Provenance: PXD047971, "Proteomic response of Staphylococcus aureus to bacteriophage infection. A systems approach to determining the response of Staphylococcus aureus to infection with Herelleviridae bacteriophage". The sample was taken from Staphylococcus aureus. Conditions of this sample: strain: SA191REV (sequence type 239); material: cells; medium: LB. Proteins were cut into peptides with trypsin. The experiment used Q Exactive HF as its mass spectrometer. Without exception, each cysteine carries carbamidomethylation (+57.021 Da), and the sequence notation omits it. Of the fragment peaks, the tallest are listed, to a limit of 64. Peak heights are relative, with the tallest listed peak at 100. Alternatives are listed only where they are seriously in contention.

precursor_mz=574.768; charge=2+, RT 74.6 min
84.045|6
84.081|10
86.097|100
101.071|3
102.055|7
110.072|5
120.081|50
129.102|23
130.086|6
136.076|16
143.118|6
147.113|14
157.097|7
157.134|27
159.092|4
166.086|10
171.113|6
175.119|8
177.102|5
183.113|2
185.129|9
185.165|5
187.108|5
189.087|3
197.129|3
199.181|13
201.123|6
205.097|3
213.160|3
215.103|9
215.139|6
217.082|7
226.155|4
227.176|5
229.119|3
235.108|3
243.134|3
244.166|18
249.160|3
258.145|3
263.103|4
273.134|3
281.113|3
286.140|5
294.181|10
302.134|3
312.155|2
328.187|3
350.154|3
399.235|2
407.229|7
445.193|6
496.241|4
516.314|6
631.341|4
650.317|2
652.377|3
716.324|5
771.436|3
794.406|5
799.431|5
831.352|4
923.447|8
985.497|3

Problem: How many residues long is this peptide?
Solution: 10 residues.

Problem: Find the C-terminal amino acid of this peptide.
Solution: Lysine [K].

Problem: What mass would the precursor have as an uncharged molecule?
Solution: 1147.521 Da [(m/z − 1.00728) × 2].

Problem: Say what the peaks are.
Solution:
147.113 y1 +K
294.181 y2 +F
496.241 y4 +SD
716.324 y6 +GY
831.352 y7 +D
171.113 b2 +LG
129.102 y1-H2O
130.086 y1-NH3
350.154 y6-NH3++
143.118 a2
177.102 GF-CO internal
205.097 GF internal
235.108 FD-CO internal
263.103 FD internal
84.081 imm K-NH3
86.097 imm L/I
120.081 imm F
136.076 imm Y

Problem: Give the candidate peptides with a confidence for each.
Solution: LGFDGYSDFK
ID confidence: secure, 99%
Another precursor seems to contribute: ILEYDEVLR, charge 2, m/z 575.31; its peaks: y1 175.119, b2 227.176, y4 516.314, y5 631.341, y6 794.406, y7 923.447